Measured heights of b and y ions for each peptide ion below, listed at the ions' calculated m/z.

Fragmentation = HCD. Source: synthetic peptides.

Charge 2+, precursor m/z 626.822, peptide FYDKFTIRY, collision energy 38
{182.081, 33} "y1"
{311.139, 67} "b2"
{338.182, 102} "y2"
{414.242, 60} "y6^2+"
{426.166, 44} "b3"
{451.266, 109} "y3"
{471.756, 85} "y7^2+"
{552.314, 491} "y4"
{554.261, 52} "b4"
{699.382, 999} "y5"
{701.329, 24} "b5"
{827.477, 658} "y6"
{942.504, 900} "y7"
{1105.568, 178} "y8"

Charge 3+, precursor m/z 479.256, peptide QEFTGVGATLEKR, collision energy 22
{152.111, 23} "y2^2+"
{175.119, 16} "y1"
{258.108, 95} "b2"
{273.174, 17} "y4^2+"
{303.214, 62} "y2"
{323.698, 48} "y5^2+"
{359.216, 26} "y6^2+"
{387.727, 398} "y7^2+"
{405.177, 13} "b3"
{432.257, 36} "y3"
{437.261, 110} "y8^2+"
{465.772, 999} "y9^2+"
{516.296, 695} "y10^2+"
{545.341, 49} "y4"
{563.246, 15} "b5"
{589.830, 665} "y11^2+"
{646.388, 76} "y5"
{654.351, 79} "y12^2+"
{662.314, 13} "b6"
{717.425, 15} "y6"
{719.336, 11} "b7"
{774.447, 75} "y7"

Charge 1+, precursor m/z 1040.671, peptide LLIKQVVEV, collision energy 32
{227.175, 742} "b2"
{340.259, 269} "b3"
{468.354, 204} "b4"
{596.413, 999} "b5"
{695.481, 871} "b6"
{701.419, 307} "y6"
{794.550, 454} "b7"
{923.592, 264} "b8"

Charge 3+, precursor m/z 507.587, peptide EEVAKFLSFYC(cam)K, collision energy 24
{147.113, 30} "y1"
{235.607, 29} "y3^2+"
{259.092, 91} "b2"
{307.143, 144} "y2"
{309.141, 144} "y4^2+"
{352.657, 133} "y5^2+"
{358.161, 7} "b3"
{409.199, 20} "y6^2+"
{470.207, 547} "y3"
{482.733, 7} "y7^2+"
{546.781, 258} "y8^2+"
{557.293, 6} "b5"
{582.299, 639} "y9^2+"
{617.275, 505} "y4"
{631.834, 562} "y10^2+"
{696.355, 61} "y11^2+"
{704.307, 999} "y5"
{817.391, 118} "y6"
{904.477, 5} "b8"
{964.460, 147} "y7"
{1092.555, 7} "y8"

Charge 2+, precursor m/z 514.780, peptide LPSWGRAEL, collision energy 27
{132.102, 22} "y1"
{211.144, 80} "b2"
{298.176, 28} "b3"
{349.193, 2} "b6^2+"
{366.195, 11} "y6^2+"
{409.711, 22} "y7^2+"
{449.233, 61} "b8^2+"
{458.238, 999} "y8^2+"
{484.255, 7} "b4"
{488.283, 6} "y4"
{545.304, 133} "y5"
{697.378, 4} "b6"
{731.383, 170} "y6"
{768.415, 3} "b7"
{818.416, 448} "y7"
{897.458, 14} "b8"
{915.468, 173} "y8"

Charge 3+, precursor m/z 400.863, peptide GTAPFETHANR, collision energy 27
{159.076, 105} "b2"
{175.119, 505} "y1"
{249.133, 70} "y4^2+"
{289.162, 36} "y2"
{299.656, 95} "y5^2+"
{360.199, 174} "y3"
{364.178, 59} "y6^2+"
{437.712, 382} "y7^2+"
{486.238, 999} "y8^2+"
{497.258, 173} "y4"
{521.757, 287} "y9^2+"
{598.306, 272} "y5"
{727.348, 300} "y6"
{874.417, 230} "y7"
{971.469, 22} "y8"

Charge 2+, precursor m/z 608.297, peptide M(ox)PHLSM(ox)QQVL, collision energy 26
{132.102, 34} "y1"
{231.170, 164} "y2"
{245.095, 29} "b2"
{359.229, 22} "y3"
{365.157, 33} "b6^2+"
{429.186, 279} "b7^2+"
{493.215, 999} "b8^2+"
{495.238, 25} "b4"
{542.749, 259} "b9^2+"
{582.270, 39} "b5"
{729.306, 144} "b6"
{857.364, 145} "b7"
{985.423, 438} "b8"
{1084.491, 44} "b9"

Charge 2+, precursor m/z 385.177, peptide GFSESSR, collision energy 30
{175.119, 158} "y1"
{205.097, 99} "b2"
{262.151, 33} "y2"
{292.129, 13} "b3"
{349.183, 290} "y3"
{478.226, 144} "y4"
{565.258, 999} "y5"

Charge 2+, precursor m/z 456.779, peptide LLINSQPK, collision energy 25
{147.113, 6} "y1"
{227.175, 415} "b2"
{244.166, 82} "y2"
{340.259, 21} "b3"
{343.695, 87} "y6^2+"
{372.224, 10} "y3"
{400.237, 37} "y7^2+"
{454.302, 6} "b4"
{459.256, 70} "y4"
{541.334, 3} "b5"
{573.299, 341} "y5"
{686.383, 999} "y6"
{799.467, 140} "y7"

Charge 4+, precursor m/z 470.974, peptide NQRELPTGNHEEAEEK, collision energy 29
{147.113, 116} "y1"
{200.109, 9} "b3^2+"
{203.103, 13} "y3^2+"
{243.109, 23} "b2"
{264.630, 202} "b4^2+"
{276.155, 193} "y2"
{321.172, 59} "b5^2+"
{369.698, 24} "b6^2+"
{399.210, 44} "b3"
{405.198, 27} "y3"
{414.186, 505} "y11^3+"
{420.222, 9} "b7^2+"
{436.193, 87} "y7^2+"
{469.220, 75} "b12^3+"
{476.235, 66} "y4"
{493.215, 58} "y8^2+"
{521.725, 178} "y9^2+"
{528.253, 528} "b4"
{546.929, 66} "y14^3+"
{572.249, 477} "y10^2+"
{589.615, 119} "y15^3+"
{605.278, 92} "y5"
{620.776, 999} "y11^2+"
{641.337, 381} "b5"
{677.318, 25} "y12^2+"
{734.320, 83} "y6"
{738.845, 11} "b13^2+"
{871.379, 40} "y7"
{985.422, 11} "y8"
{1042.444, 49} "y9"
{1143.491, 36} "y10"

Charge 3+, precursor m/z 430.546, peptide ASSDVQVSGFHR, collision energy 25
{156.593, 5} "y2^2+"
{159.076, 320} "b2"
{175.119, 110} "y1"
{230.127, 6} "y3^2+"
{258.638, 39} "y4^2+"
{302.154, 85} "y5^2+"
{312.178, 89} "y2"
{351.688, 58} "y6^2+"
{415.717, 167} "y7^2+"
{459.246, 59} "y3"
{460.204, 54} "b5"
{465.251, 306} "y8^2+"
{516.268, 350} "y4"
{522.765, 207} "y9^2+"
{566.281, 654} "y10^2+"
{588.262, 57} "b6"
{603.300, 999} "y5"
{609.797, 391} "y11^2+"
{687.331, 16} "b7"
{702.368, 554} "y6"
{830.427, 321} "y7"
{929.495, 38} "y8"
{1044.522, 14} "y9"

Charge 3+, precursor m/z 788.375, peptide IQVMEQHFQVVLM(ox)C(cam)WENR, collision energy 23
{175.119, 18} "y1"
{242.150, 576} "b2"
{289.162, 47} "y2"
{341.218, 168} "b3"
{418.204, 26} "y3"
{456.179, 13} "y6^2+"
{512.721, 98} "y7^2+"
{562.255, 51} "y8^2+"
{571.277, 113} "b9^2+"
{601.301, 23} "b5"
{604.284, 27} "y4"
{620.811, 270} "b10^2+"
{670.345, 121} "b11^2+"
{726.887, 22} "b12^2+"
{764.314, 117} "y5"
{800.405, 49} "b13^2+"
{817.882, 55} "y12^2+"
{881.911, 47} "y13^2+"
{911.350, 179} "y6"
{946.433, 110} "y14^2+"
{1011.953, 343} "y15^2+"
{1024.434, 171} "y7"
{1061.487, 999} "y16^2+"
{1123.502, 92} "y8"
{1125.516, 74} "y17^2+"
{1222.571, 21} "y9"
{1240.614, 23} "b10"
{1339.683, 22} "b11"

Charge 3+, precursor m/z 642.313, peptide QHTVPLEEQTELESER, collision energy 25
{175.119, 86} "y1"
{260.622, 5} "y4^2+"
{266.125, 90} "b2"
{282.150, 142} "b5^2+"
{304.162, 92} "y2"
{317.164, 30} "y5^2+"
{338.692, 37} "b6^2+"
{367.172, 47} "b3"
{381.685, 19} "y6^2+"
{391.194, 483} "y3"
{403.214, 228} "b7^2+"
{432.209, 151} "y7^2+"
{466.241, 512} "b4"
{467.735, 280} "b8^2+"
{496.238, 102} "y8^2+"
{520.236, 697} "y4"
{531.764, 160} "b9^2+"
{560.759, 49} "y9^2+"
{563.294, 58} "b5"
{582.288, 204} "b10^2+"
{633.320, 999} "y5"
{646.810, 168} "b11^2+"
{676.378, 314} "b6"
{681.823, 5} "y11^2+"
{703.352, 51} "b12^2+"
{730.349, 181} "y12^2+"
{762.363, 713} "y6"
{767.873, 40} "b13^2+"
{779.883, 5} "y13^2+"
{805.420, 390} "b7"
{811.389, 4} "b14^2+"
{863.411, 873} "y7"
{934.463, 183} "b8"
{991.469, 203} "y8"
{1062.521, 101} "b9"
{1120.512, 104} "y9"
{1163.569, 17} "b10"
{1249.554, 22} "y10"
{1292.612, 27} "b11"
{1362.638, 3} "y11"

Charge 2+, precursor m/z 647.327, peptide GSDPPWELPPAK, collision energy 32
{145.061, 11} "b2"
{147.113, 59} "y1"
{218.150, 9} "y2"
{260.088, 31} "b3"
{315.203, 60} "y3"
{357.140, 39} "b4"
{412.255, 399} "y4"
{420.734, 8} "y7^2+"
{454.193, 9} "b5"
{469.261, 182} "y8^2+"
{517.787, 999} "y9^2+"
{525.340, 69} "y5"
{575.301, 4} "y10^2+"
{640.273, 8} "b6"
{654.382, 52} "y6"
{769.315, 21} "b7"
{840.461, 64} "y7"
{882.399, 86} "b8"
{937.514, 266} "y8"
{979.452, 8} "b9"
{1034.567, 123} "y9"
{1149.594, 10} "y10"